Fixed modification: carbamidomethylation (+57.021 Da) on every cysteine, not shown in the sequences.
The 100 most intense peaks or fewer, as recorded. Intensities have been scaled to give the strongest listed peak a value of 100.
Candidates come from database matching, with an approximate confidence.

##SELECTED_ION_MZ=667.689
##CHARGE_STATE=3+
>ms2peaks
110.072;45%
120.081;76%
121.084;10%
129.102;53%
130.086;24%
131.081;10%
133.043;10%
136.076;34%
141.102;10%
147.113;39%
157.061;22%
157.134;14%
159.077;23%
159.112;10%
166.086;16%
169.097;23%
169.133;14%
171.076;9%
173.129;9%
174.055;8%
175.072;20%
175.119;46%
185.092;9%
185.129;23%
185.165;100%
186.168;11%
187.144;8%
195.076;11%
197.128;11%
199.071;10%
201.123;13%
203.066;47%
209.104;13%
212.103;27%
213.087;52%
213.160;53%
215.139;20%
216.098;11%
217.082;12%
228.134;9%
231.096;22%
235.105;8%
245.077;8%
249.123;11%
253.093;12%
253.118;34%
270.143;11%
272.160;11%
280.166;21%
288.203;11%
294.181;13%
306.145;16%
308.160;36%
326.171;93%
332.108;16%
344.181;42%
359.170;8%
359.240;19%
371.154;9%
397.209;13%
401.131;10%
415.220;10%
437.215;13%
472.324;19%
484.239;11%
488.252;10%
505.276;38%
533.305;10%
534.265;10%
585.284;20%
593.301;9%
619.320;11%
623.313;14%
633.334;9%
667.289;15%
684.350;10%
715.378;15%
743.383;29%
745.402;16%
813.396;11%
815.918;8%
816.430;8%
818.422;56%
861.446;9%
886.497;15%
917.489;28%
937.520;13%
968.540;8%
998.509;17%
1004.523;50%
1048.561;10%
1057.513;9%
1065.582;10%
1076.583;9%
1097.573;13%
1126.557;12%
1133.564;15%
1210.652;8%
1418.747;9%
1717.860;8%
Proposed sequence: VLASPDAHLVHELNPNFK
Posterior probability: 99%
Calculated mass: 2000.0480 Da; Explained intensity: 32%; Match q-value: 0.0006; From protein: Asparagine--tRNA ligase, cytoplasmic (LOC118274672, A0A2H1VNU9); Residues: 368-385
Peak annotations: y1 147.113 | y2 294.181 | y4 505.276 | y5 619.320 | y7 861.446 | y8 998.509 | y9 1097.573 | y10 1210.652 | y12 1418.747 | y14 2+ 815.918 | y15 1717.860 | b2 213.160 | y1-H2O 129.102 | y1-NH3 130.086 | y4-NH3 488.252 | y6-NH3 715.378 | a2 185.165 | internal-LAS 272.160 | internal-PNF 359.170 | internal-ASPD 371.154 | internal-DAHL 437.215 | internal-PDAHL 534.265 | internal-PDAHLV 633.334 | imm(H) 110.072 | imm(F) 120.081 | imm(F) isotope 121.084 | a2 isotope 186.168

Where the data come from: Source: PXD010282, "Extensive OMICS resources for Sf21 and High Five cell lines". Organisms in this study: Spodoptera frugiperda and Trichoplusia ni. Sample details: strain: Sf21; material: cells; extract: tryptic peptides, high pH reversed-phase prefractionated; method: MaxQuant Andromeda peak list, HCD FTMS. The digestion used trypsin. Note that fragments of known charge are reported as if singly charged.